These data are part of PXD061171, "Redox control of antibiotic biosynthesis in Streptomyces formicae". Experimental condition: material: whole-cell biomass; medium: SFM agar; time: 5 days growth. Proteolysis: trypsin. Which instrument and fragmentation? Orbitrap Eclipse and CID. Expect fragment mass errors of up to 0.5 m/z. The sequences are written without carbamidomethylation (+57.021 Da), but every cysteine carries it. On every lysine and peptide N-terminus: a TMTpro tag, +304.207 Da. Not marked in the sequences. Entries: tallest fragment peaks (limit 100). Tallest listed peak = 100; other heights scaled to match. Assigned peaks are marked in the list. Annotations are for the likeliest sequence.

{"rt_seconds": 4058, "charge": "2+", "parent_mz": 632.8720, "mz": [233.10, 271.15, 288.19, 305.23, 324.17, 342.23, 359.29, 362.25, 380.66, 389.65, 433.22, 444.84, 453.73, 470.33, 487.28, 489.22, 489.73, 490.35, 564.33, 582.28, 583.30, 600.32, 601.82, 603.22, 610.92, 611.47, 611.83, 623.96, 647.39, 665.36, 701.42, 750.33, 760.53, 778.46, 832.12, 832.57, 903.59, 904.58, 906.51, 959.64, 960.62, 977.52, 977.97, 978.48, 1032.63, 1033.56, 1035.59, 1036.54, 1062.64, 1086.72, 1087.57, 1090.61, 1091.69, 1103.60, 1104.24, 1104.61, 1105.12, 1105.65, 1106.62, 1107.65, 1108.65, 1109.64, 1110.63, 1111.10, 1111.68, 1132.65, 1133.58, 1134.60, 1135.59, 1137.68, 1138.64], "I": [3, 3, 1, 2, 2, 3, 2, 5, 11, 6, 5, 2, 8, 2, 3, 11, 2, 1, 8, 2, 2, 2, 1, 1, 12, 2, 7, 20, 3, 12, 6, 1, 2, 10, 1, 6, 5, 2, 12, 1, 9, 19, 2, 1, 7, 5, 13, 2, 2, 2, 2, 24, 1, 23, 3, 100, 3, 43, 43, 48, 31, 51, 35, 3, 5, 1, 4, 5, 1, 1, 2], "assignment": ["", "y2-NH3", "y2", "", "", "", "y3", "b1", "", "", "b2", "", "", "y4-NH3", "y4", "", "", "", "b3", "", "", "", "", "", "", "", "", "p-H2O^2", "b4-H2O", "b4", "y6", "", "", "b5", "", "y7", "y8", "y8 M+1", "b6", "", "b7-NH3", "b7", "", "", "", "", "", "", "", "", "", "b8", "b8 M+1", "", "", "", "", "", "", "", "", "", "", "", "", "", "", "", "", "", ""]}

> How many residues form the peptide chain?
Residue count: 9.

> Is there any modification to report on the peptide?
No, nothing to report.

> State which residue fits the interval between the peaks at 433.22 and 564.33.
The spacing of 131.11 matches methionine (M), whose residue mass is 131.04.

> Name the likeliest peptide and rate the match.
* GAMTLQALR	99%

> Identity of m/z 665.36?
Peak m/z 665.36 -> b4: the first 4 residues (GAMT), charge 1+.